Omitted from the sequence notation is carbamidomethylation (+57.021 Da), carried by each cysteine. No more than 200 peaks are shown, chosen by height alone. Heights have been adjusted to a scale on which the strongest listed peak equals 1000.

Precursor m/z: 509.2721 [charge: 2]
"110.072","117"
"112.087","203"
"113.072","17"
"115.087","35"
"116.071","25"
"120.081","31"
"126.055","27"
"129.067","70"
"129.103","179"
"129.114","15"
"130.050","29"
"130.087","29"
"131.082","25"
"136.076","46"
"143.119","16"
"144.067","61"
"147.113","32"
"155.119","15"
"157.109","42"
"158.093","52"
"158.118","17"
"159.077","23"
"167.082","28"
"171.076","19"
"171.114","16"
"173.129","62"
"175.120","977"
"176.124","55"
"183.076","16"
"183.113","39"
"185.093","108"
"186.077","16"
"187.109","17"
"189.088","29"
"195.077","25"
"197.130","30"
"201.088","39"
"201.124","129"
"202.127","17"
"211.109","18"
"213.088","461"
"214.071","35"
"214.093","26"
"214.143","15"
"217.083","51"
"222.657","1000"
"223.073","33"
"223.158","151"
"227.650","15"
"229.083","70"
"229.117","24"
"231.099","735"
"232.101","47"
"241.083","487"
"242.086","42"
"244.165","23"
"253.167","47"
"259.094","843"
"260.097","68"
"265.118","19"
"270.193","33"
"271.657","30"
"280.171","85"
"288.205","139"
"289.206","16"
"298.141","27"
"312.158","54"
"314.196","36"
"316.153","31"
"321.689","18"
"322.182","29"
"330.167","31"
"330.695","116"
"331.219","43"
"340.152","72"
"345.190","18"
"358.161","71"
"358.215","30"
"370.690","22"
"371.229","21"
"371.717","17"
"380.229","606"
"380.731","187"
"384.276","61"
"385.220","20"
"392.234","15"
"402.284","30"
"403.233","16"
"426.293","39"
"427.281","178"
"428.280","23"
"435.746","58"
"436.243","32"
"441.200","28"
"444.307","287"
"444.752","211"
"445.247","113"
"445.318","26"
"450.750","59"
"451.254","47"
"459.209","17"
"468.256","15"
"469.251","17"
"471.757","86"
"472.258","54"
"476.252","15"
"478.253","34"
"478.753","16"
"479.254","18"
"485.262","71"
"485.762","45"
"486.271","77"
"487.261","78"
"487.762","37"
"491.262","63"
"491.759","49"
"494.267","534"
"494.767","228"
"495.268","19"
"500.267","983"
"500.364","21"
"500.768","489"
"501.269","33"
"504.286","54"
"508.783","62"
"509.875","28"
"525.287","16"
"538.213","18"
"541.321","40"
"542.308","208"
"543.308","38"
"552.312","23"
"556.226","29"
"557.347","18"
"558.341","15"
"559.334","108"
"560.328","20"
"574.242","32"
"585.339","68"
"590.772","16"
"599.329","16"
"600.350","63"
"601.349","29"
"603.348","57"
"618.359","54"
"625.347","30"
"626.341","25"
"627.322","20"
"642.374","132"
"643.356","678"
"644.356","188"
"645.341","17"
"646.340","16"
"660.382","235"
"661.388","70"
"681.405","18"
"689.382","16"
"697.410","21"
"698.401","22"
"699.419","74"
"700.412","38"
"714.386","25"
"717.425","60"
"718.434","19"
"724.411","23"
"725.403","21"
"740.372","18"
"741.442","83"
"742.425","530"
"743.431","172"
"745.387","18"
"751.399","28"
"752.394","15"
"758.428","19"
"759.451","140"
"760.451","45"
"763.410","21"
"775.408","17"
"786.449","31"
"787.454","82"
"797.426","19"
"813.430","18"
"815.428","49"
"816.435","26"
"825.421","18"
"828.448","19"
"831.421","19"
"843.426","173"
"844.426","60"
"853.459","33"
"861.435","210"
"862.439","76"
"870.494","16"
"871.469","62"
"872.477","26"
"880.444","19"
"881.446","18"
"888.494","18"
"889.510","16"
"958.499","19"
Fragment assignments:
| m/z | ion |
|---|---|
| 175.120 | y1 |
| 331.219 | y2 |
| 444.307 | y3 |
| 559.334 | y4 |
| 280.171 | y4 2+ |
| 775.408 | y6 |
| 888.494 | y7 |
| 444.752 | y7 2+ |
| 330.167 | b3 |
| 459.209 | b4 |
| 574.242 | b5 |
| 843.426 | b7 |
| 157.109 | y1-H2O |
| 158.093 | y1-NH3 |
| 314.196 | y2-NH3 |
| 426.293 | y3-H2O |
| 427.281 | y3-NH3 |
| 541.321 | y4-H2O |
| 542.308 | y4-NH3 |
| 271.657 | y4-NH3 2+ |
| 871.469 | y7-NH3 |
| 435.746 | y7-H2O 2+ |
| 312.158 | b3-H2O |
| 441.200 | b4-H2O |
| 556.226 | b5-H2O |
| 825.421 | b7-H2O |
| 815.428 | a7 |
| 500.267 | parent-H2O 2+ |
| 340.152 | int(EDI-H2O) |
| 358.161 | int(EDI) |
| 385.220 | int(DIR) |
| 112.087 | immonium R-NH3 |
| 129.114 | immonium R |
| 176.124 | y1 isotope |
| 428.280 | y3-NH3 isotope |
| 500.768 | parent-H2O 2+ isotope |
| 501.269 | parent-H2O 2+ 2nd isotope |
| 543.308 | y4-NH3 isotope |
| 816.435 | a7 isotope |
| 844.426 | b7 isotope |
| 872.477 | y7-NH3 isotope |
What it could be: {"ELSEDIRR": 0.99}
Modified residues: none | Chemical formula: C41H72N14O16 | Calculated mass: 1016.5251 Da | Precursor error: +4.5 ppm | Backbone bonds with an ion: 7 of 7 | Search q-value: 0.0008 | Source protein: Envoplakin (EVPL, Q92817) | Location: 889-896 | Organism: Homo sapiens | Neutral mass: 1016.530 Da | Order not fixed by the main ion series: none

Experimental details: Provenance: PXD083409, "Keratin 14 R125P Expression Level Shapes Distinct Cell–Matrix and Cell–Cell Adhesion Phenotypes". The sample derives from Homo sapiens. Sample conditions: material: integrin adhesion complexes from keratinocytes; time: 72 h culture; extract: DTBP-crosslinked integrin adhesion complex isolation, in-gel trypsin digestion. The digestion used trypsin. The spectra were recorded on Q Exactive HF.